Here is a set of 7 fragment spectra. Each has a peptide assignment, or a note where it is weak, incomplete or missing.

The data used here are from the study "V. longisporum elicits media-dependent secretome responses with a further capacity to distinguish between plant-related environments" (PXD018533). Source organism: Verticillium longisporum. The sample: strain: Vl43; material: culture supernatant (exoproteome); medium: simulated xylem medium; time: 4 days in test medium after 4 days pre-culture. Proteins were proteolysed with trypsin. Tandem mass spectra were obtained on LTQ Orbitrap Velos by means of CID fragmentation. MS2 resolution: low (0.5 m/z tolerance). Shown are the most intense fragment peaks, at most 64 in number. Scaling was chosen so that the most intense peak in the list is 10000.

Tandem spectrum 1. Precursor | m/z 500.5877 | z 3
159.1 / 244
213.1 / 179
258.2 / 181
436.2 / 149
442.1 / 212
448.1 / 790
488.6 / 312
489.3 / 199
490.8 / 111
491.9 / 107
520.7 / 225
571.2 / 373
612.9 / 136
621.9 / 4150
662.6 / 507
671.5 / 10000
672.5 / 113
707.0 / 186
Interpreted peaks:
671.5 y11^2
621.9 y10^2
448.1 y11^3
662.6 y11-H2O^2
571.2 y9^2
520.7 y8^2
Call: SAVTTE(me)QWDAIHK, 0.30 or SAVTTEQWD(me)AIHK, 0.05
These differ only in where the modification sits.

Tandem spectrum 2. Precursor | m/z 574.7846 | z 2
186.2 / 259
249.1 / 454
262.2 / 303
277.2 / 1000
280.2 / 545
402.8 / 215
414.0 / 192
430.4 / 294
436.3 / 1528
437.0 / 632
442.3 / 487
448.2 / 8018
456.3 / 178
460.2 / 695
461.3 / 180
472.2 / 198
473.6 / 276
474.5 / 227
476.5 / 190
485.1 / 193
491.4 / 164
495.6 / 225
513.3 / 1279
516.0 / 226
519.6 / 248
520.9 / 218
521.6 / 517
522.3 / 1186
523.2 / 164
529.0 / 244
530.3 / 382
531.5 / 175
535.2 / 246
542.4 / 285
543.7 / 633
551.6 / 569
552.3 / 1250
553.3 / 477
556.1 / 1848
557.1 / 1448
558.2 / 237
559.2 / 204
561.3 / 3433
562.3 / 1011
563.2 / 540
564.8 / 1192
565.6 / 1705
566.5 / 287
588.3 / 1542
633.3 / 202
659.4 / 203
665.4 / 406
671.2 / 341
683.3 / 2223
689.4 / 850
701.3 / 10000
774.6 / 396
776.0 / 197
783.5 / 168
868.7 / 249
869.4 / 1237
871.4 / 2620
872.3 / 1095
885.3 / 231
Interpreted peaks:
701.3 b8
448.2 y4
561.3 y5
683.3 b8-H2O
565.6 p-H2O^2
588.3 b7
869.4 b10
562.3 y5 iso1
689.4 y7
460.2 b5
280.2 y2
442.3 b5-H2O
461.3 b5 iso1
Call: TATSVGALPAC(pam)S, 0.40

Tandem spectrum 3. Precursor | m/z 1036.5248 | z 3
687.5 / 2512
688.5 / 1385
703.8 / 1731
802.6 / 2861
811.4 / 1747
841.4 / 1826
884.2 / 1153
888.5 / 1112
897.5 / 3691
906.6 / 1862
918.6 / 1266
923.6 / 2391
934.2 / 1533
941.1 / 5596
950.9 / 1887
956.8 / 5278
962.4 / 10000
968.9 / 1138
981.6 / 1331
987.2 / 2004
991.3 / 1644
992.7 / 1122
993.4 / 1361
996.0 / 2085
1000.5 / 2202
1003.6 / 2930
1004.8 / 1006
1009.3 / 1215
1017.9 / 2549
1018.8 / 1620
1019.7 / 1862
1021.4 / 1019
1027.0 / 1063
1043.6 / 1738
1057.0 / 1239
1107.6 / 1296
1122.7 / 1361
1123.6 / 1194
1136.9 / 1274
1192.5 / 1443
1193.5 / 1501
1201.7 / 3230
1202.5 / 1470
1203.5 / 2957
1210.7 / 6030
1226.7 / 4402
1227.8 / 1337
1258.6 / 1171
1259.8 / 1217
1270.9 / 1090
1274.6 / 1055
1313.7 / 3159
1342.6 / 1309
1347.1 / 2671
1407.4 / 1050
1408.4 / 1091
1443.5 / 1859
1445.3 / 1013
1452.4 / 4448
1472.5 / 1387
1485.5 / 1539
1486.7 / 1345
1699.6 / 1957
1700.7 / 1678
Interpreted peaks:
941.1 b18^2
1452.4 b28^2
1226.7 y13
897.5 b17^2
1313.7 y14
1203.5 b23^2
802.6 b15-H2O^2
687.5 b7
1443.5 b28-H2O^2
811.4 b15^2
688.5 b7 iso1
1122.7 b11
1227.8 y13 iso1
1259.8 b24^2
1123.6 b11 iso1
888.5 b17-H2O^2
Call: ADQVGSEPPIQWVTLN(deam)GSPVTLNLGQTVGGA as its M+1 isotope, 0.30 or ADQVGSEPPIQWVTLN(deam)GSPVTLN(deam)LGQTVGGA, 0.10 or ADQVGSEPPIQWVTLN(deam)GSPVTLNLGQ(deam)TVGGA, 0.05

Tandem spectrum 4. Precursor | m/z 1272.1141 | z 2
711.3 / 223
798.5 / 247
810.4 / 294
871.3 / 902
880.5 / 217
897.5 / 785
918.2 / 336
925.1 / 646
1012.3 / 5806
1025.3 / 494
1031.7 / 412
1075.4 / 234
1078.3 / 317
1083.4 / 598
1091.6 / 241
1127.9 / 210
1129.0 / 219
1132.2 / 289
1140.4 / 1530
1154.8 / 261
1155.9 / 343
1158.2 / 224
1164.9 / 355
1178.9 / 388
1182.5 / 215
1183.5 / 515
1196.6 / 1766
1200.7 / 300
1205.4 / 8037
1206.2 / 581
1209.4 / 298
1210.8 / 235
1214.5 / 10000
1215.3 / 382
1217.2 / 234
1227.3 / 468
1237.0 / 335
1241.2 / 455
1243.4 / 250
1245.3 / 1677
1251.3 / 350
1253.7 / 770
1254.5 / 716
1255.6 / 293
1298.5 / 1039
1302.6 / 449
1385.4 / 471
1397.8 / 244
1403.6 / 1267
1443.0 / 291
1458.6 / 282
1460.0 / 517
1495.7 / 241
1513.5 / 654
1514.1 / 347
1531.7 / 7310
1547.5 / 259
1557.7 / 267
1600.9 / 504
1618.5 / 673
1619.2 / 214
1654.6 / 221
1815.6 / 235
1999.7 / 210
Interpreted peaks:
1531.7 b15
1012.3 y10
1245.3 b11
1140.4 y12
1403.6 b13
1298.5 y14
871.3 b8
1618.5 b16
1513.5 b15-H2O
925.1 y9
1083.4 y11
1385.4 b13-H2O
1227.3 b11-H2O
1302.6 b12
1132.2 b10
1654.6 y17-H2O
Call: TTPETDLIC(cam)TLGTGASPLNAGEEVP, 0.90

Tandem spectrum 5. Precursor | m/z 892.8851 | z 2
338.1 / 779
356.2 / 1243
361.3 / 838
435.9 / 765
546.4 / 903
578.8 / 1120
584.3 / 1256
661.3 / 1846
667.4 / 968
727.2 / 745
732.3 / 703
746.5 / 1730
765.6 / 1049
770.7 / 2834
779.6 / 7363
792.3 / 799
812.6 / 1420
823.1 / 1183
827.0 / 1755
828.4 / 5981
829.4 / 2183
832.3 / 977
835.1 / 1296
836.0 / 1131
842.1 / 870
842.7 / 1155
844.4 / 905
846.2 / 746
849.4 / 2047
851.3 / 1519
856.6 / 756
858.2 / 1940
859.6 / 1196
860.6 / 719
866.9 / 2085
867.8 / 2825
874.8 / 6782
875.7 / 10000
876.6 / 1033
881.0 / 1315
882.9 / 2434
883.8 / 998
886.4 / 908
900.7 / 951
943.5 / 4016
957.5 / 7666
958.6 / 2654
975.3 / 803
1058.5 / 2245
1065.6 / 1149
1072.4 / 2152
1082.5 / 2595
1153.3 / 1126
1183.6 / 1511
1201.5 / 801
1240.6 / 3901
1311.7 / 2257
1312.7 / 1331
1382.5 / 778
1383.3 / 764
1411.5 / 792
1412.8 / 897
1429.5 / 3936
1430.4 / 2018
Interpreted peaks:
957.5 y9
779.6 y15^2
828.4 b8
1429.5 y14
958.6 y9 iso1
829.4 b8 iso1
1072.4 y10
1430.4 y14 iso1
746.5 y6
1183.6 y11-H2O
584.3 b6
356.2 b3
900.7 y8
361.3 y3
1201.5 y11
1411.5 y14-H2O
338.1 b3-H2O
Call: NLQGGNEDGPGPC(pam)NGER, 0.60

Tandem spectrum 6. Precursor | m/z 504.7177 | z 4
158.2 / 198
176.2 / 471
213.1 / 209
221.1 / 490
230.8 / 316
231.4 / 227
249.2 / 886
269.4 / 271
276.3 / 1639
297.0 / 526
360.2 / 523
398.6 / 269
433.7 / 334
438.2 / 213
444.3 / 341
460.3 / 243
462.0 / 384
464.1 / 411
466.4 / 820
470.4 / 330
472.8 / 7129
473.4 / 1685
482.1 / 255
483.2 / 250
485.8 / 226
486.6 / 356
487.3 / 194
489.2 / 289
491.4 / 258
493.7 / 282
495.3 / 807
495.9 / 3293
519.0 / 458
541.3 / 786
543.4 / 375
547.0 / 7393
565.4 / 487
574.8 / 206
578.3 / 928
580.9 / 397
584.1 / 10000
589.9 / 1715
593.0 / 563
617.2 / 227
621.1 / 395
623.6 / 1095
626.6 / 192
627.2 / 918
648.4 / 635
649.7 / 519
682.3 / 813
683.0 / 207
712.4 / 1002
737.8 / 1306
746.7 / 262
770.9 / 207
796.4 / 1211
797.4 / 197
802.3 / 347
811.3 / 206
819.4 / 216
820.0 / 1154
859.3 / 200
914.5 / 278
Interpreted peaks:
584.1 y14-H2O^3 or y9-H2O^2
547.0 y13^3
589.9 y14^3
276.3 y2
820.0 y13^2
623.6 y15^3
249.2 b2
593.0 y9^2
649.7 y10^2
221.1 a2
Call: FTEPNENFDHQHQ(deam)DTR, 0.45 or FTEPNENFDHQ(deam)HQDTR, 0.40 or FTEPNEN(deam)FDHQHQDTR, 0.05
These differ only in where the modification sits.

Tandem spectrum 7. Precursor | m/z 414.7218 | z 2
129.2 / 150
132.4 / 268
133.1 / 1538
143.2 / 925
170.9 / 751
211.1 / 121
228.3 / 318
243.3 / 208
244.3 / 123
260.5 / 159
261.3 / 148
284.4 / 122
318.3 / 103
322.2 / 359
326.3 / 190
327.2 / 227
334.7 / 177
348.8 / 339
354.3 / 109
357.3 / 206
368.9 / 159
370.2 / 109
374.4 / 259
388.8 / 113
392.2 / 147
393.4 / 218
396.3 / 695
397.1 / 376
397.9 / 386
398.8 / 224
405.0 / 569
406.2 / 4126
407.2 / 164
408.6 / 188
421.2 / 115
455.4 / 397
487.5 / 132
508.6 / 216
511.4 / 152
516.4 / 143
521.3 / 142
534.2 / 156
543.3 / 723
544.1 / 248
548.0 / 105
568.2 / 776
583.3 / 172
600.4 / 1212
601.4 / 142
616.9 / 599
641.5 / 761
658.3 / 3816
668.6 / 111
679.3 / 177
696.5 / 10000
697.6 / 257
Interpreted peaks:
696.5 b6
658.3 y5
133.1 y1
143.2 a2
568.2 b5
641.5 y5-NH3
170.9 b2
455.4 b4
374.4 y3
697.6 b6 iso1
357.3 y3-NH3
Call: GIFHIQN, 0.95